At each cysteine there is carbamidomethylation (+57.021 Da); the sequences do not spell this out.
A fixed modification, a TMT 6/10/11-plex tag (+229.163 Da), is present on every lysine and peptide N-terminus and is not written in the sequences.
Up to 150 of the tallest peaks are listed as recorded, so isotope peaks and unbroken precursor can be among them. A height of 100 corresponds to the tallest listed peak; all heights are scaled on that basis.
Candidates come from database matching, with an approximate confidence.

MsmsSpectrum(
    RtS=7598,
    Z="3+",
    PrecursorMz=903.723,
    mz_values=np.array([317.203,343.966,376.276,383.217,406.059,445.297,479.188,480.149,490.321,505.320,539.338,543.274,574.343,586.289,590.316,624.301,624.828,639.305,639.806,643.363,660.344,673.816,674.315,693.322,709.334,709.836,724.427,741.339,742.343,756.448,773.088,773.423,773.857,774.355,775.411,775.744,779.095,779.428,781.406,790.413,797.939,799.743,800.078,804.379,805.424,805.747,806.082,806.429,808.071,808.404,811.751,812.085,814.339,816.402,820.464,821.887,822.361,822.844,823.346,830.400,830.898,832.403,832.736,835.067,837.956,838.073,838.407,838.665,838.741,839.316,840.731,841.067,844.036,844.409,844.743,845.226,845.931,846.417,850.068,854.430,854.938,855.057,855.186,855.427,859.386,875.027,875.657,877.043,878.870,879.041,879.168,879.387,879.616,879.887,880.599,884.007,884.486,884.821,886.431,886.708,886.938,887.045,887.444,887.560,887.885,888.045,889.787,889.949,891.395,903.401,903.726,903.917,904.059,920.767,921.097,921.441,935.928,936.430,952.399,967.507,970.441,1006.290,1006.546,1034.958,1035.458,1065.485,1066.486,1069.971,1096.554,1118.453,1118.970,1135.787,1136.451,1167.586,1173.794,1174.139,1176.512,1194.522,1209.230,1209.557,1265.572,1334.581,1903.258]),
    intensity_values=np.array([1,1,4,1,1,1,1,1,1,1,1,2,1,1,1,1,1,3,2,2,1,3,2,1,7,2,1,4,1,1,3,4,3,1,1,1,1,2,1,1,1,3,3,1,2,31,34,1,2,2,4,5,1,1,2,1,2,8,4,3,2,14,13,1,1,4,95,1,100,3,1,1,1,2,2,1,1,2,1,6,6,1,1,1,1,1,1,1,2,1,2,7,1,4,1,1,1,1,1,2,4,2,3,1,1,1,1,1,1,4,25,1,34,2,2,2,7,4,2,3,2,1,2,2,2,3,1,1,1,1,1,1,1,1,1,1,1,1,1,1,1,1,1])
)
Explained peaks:
y(1)	376.276
y(2)	543.274
y(4)	839.316
y(5)	952.399
y(6)	1065.485
y(7)	1194.522
y(8)	1265.572
b(1)	317.203
b(3)	624.301
b(6)++	639.305
b(9)++	822.844
b(10)++	879.387
b(11)++	935.928
y(2)-H3PO4	445.297
y(3)-H3PO4	574.343
y(4)-H3PO4	741.339
y(5)-H3PO4	854.430
y(6)-H3PO4	967.507
y(7)-H3PO4	1096.554
y(7)-H2O	1176.512
y(8)-H3PO4	1167.586
y(9)-H3PO4	1334.581
b(4)-H3PO4	693.322
b(5)-H3PO4	822.361
b(6)-H3PO4++	590.316
b(7)-H3PO4++	673.816
b(8)-H3PO4++	709.334
b(9)-H3PO4++	773.857
b(10)-H3PO4++	830.400
b(11)-H3PO4++	886.938
b(12)-H3PO4++	970.441
b(13)-H3PO4++	1034.958
b(14)-H3PO4++	1118.453
precursor+++	903.726
internal-CS[+79.9663]EK	814.339
b(6)++ isotope	639.806
b(7)-H3PO4++ isotope	674.315
b(8)-H3PO4++ isotope	709.836
y(4)-H3PO4 isotope	742.343
b(9)-H3PO4++ isotope	774.355
b(9)++ isotope	823.346
b(10)-H3PO4++ isotope	830.898
b(10)++ isotope	879.887
b(11)-H3PO4++ isotope	887.444
precursor+++ isotope	904.059
b(11)++ isotope	936.430
b(13)-H3PO4++ isotope	1035.458
y(6) isotope	1066.486
Peptide candidates:
1. SFCS[+79.9663]EKS[+79.9663]AEILS[+79.9663]ES[+79.9663]K	0.90
2. S[+79.9663]FCSEKS[+79.9663]AEILS[+79.9663]ES[+79.9663]K	0.05
Positional isomers that this scan does not fully resolve.
PTMs: phosphorylation on S4, phosphorylation on S7, phosphorylation on S12 and phosphorylation on S14
Formula: C95[13C]12H180N21[15N]3O46P4S
Share of listed intensity explained: 30%
Cleavages seen: 10 of 14
Protein: Uncharacterized protein (PF3D7_0932000, C0H583)
Residues: 24-38
Neutral mass: 2708.147 Da
Order taken from the database: F2-C3, S4-K6, S12-E13

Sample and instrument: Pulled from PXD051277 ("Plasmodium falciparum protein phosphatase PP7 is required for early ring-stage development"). Species of origin: Plasmodium falciparum 3D7. Sample conditions: strain: 3D7 DiCre PP7-HA:loxP; material: schizonts (saponin-lysed parasite pellet); medium: RPMI 1640 with Albumax II in human erythrocytes; extract: SMOAC phosphopeptide enrichment, basic reversed-phase fractionation; tmt channels: vehicle (DMSO) vs rapamycin-induced PP7 disruption, 5 each; fraction: fraction 4. Cleavage enzyme: trypsin. Acquisition details: instrument Orbitrap Eclipse, fragmentation CID.